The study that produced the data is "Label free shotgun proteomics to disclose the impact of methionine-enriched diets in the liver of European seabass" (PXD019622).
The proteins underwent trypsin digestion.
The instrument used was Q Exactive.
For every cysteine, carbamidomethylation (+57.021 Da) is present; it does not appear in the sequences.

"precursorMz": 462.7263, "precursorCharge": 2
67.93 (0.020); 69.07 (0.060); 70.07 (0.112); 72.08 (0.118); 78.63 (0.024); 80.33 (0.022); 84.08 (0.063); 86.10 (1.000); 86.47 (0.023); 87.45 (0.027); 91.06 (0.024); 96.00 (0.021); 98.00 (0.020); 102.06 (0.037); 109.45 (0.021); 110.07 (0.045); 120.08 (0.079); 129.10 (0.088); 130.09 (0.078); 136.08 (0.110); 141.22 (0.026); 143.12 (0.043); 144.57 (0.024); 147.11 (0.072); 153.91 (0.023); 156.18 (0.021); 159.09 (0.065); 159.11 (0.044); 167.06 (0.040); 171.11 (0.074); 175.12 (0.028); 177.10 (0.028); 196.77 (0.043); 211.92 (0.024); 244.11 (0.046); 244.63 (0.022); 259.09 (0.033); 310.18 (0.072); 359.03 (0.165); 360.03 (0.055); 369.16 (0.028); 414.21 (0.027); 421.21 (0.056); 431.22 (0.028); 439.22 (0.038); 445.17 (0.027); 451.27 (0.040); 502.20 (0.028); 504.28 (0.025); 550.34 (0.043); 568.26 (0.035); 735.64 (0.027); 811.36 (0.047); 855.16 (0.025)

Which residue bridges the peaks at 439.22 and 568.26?
The match is glutamate (E): gap 129.04, residue mass 129.04.

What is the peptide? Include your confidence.
IGWEEYK, probability 99%

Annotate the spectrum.
86.10 imm L/I, 136.08 imm Y, 129.10 y1-H2O, 130.09 y1-NH3, 171.11 b2, 147.11 y1, 310.18 y2, 159.09 imm W, 84.08 imm K-NH3, 421.21 y3-H2O, 811.36 y6, 244.11 GW internal, 143.12 a2, 439.22 y3, 102.06 imm E, 568.26 y4, 259.09 EE internal, 369.16 y5-NH3^2, 502.20 GWEE internal, 445.17 WEE internal

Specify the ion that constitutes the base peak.
The signal at m/z 86.10 is annotated imm L/I: the immonium ion of leucine or isoleucine.

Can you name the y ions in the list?
y1, y2, y3, y4 and y6.

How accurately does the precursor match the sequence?
We calculate m/z 462.7267, so the error is -0.9 ppm.